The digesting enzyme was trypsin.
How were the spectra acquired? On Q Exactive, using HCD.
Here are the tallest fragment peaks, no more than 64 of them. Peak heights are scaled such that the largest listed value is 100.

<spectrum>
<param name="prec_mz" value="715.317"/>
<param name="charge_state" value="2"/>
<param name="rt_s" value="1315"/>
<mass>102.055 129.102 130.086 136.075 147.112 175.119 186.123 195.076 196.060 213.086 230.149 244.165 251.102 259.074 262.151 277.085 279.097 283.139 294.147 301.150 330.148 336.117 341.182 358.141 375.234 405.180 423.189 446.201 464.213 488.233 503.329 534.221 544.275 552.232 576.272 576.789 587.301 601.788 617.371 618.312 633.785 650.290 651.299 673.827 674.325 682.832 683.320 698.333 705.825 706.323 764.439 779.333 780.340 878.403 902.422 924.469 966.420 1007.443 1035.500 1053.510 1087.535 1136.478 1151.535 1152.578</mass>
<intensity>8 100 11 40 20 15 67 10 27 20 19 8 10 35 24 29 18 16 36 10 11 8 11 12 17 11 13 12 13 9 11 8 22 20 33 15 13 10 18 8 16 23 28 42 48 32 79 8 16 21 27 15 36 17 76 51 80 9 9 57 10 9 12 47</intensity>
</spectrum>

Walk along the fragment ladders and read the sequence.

The precursor m/z of 715.317 at charge 2+ translates to a neutral mass of 1428.619 Da.

Take water plus a proton (19.018) as the start and read the y series from the C-terminus:
y1 147.112: +128.094 = K
y2 294.147: +147.035 = M(+15.99)
y3 423.189: +129.042 = E
y4 552.232: +129.043 = E
y5 651.299: +99.067 = V
y6 780.340: +129.041 = E
y7 966.420: +186.080 = W
y9 1151.535: +185.115 = a gap consistent with G + K
Step from the final y ion to the whole peptide (MH+): 278.09 = a gap consistent with D + Y, or F + M, or M + M(+15.99)

Here is the b series, read from the N-terminus and starting from a proton (1.007):
b2 279.097: +278.090 = a gap consistent with D + Y, or F + M, or M + M(+15.99)
b3 336.117: +57.020 = G
b4 464.213: +128.096 = K
b5 650.290: +186.077 = W
b6 779.333: +129.043 = E
b7 878.403: +99.070 = V
b8 1007.443: +129.040 = E
b9 1136.478: +129.035 = E
Beyond the last b ion, up to the whole peptide (MH+, less water): 275.14 = a gap consistent with F + Q, or K + M(+15.99)

So far the sequence reads {278.090}GKWEVEEM(ox)K, with masses in place of the unread parts.

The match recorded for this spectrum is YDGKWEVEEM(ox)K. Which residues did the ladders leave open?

The gap of 278.090 is YD, calculated 278.090.
The peptide's calculated mass is 1428.623 Da.

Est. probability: 99%
Ions assigned:
mz,ion
102.055,immonium E
129.102,y_1-H2O
130.086,y_1-NH3
136.075,immonium Y
147.112,y_1
230.149,y_2-CH4SO
251.102,a_2
279.097,b_2
294.147,y_2
301.150,int(DGK)
336.117,b_3
405.180,y_3-H2O
423.189,y_3
446.201,b_4-H2O
464.213,b_4
488.233,y_4-CH4SO
534.221,y_4-H2O
544.275,y_9-CH4SO²⁺
552.232,y_4
576.272,y_9²⁺
587.301,y_5-CH4SO
601.788,y_10-CH4SO²⁺
633.785,y_10²⁺
650.290,b_5
651.299,y_5
683.320,precursor-CH4SO²⁺
779.333,b_6
780.340,y_6
878.403,b_7
902.422,y_7-CH4SO
966.420,y_7
1007.443,b_8
1087.535,y_9-CH4SO
1136.478,b_9
1151.535,y_9